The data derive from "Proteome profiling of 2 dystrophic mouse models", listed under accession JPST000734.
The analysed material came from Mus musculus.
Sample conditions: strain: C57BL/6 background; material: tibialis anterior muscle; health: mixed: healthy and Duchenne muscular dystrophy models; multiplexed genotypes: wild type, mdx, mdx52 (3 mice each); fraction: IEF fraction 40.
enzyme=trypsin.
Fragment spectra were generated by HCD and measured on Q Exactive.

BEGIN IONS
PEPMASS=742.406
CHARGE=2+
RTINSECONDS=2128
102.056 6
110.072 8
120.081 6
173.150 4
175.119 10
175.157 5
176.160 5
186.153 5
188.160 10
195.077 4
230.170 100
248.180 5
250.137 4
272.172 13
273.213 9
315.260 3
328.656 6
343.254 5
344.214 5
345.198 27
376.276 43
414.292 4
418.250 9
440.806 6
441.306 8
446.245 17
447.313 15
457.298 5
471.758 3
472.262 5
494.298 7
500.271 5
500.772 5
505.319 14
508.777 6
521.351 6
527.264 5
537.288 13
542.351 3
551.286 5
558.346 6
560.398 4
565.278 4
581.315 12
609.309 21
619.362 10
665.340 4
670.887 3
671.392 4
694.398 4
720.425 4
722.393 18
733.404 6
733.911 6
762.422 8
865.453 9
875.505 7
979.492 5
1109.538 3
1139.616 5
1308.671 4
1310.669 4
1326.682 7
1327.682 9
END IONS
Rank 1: (tmt)-DTYLE(me)NEK(tmt), probability 0.90
Bond coverage: 7 of 7; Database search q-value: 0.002; From protein: Dolichyl-diphosphooligosaccharide--protein glycosyltransferase subunit 1 (Rpn1, Q91YQ5); Protein positions: 581-588; Stretches of unproven order: none
Peak assignments:
  102.056 immonium E
  230.170 intact tag
  345.198 b1
  376.276 y1
  418.250 a2
  446.245 b2
  505.319 y2
  581.315 a3
  609.309 b3
  619.362 y3
  694.398 a4
  722.393 b4
  733.404 p-H2O++
  733.911 p-H2O++ iso1
  762.422 y4
  865.453 b5
  875.505 y5
  979.492 b6
  1139.616 y7